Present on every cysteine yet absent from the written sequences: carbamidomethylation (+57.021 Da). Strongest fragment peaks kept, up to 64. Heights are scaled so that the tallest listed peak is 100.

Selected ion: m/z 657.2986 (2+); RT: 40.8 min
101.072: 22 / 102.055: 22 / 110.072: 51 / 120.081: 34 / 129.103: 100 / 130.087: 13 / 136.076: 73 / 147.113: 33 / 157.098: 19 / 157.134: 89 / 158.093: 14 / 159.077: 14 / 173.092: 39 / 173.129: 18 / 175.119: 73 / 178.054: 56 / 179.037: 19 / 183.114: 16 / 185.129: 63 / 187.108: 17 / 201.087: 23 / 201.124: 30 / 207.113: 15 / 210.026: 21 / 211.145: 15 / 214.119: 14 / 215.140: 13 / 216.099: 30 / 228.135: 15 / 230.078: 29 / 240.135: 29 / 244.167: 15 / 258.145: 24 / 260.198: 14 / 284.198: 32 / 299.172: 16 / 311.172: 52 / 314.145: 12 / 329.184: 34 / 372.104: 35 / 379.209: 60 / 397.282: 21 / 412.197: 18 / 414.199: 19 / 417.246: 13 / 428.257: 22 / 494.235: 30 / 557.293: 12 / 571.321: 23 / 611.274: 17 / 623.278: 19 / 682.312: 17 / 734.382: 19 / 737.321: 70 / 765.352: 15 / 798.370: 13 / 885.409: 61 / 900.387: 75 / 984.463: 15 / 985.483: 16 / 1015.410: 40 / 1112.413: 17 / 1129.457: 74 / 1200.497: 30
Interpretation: LANDYNEDGFR
Assignment confidence: 0.99
Modified residues: none | Chemical formula: C56H80N16O21 | Share of listed intensity explained: 42% | Cleavage: one end was not made by the enzyme
Fragment ions:
a2 157.134
y7 900.387
y9 1129.457
y1 175.119
imm Y 136.076
y6 737.321
b2 185.129
y3 379.209
y8 1015.410
imm F 120.081
y4 494.235
y10 1200.497
int. ND 230.078
imm E 102.055
b4 414.199
y5 623.278
b3 299.172
y1-NH3 158.093

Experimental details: Digest: trypsin. Mass spectrometer: Q Exactive. Fragmentation method: HCD.